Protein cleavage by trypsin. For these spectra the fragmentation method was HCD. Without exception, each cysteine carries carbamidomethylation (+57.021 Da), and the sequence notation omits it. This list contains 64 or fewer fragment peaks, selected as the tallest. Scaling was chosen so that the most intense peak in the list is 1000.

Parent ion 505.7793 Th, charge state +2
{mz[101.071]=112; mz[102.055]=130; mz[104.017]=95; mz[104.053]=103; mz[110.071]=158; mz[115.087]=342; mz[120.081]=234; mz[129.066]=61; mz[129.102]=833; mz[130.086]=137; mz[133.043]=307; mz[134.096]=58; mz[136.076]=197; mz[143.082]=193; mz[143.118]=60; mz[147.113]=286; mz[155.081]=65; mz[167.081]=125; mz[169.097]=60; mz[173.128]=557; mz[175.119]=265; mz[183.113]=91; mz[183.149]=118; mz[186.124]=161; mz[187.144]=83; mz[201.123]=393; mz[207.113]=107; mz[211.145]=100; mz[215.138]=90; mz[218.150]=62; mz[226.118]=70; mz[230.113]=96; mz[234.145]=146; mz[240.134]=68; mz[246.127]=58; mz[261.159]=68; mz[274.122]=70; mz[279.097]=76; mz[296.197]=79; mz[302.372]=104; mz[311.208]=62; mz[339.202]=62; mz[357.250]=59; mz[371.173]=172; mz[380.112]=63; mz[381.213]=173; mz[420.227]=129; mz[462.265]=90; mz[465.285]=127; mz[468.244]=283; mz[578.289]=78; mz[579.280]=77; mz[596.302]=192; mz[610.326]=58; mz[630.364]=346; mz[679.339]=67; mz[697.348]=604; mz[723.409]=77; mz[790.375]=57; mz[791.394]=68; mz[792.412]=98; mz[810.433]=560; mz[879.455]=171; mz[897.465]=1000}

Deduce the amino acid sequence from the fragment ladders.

Precursor m/z = 505.7793, charge = 2+, neutral mass = 1009.544 Da.

In the y series, reading runs from the C-terminus and begins at water plus a proton (19.018):
y1 147.113: +128.095 = K
y2 234.145: +87.032 = S
y3 381.213: +147.068 = F
y4 468.244: +87.031 = S
y5 596.302: +128.058 = Q
y6 697.348: +101.046 = T
y7 810.433: +113.085 = L/I
y8 897.465: +87.032 = S
Delta (MH+ - last y): 113.09 = L/I

The peptide that matches is ISLTQSFSK, with a calculated mass of 1009.544 Da. Caveat: nothing in these steps tells L from I.

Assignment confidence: very high, 99%
Peaks accounted for:
imm(Q) 101.071
imm(F) 120.081
y1-H2O 129.102
y1-NH3 130.086
y1 147.113
a2 173.128
b2-H2O 183.113
internal-LT-CO 187.144
b2 201.123
internal-LT 215.138
internal-TQ 230.113
y2 234.145
b3-H2O 296.197
y3 381.213
y4 468.244
y5-H2O 578.289
y5-NH3 579.280
y5 596.302
y6-H2O 679.339
y6 697.348
y7 810.433
y8-H2O 879.455
y8 897.465
Probable second peptide in the scan: AAGGKPAGLCPLCLK (3+, m/z 504.94): b2 143.082, y3 420.227, b8 610.326, y5 630.364, b9 723.409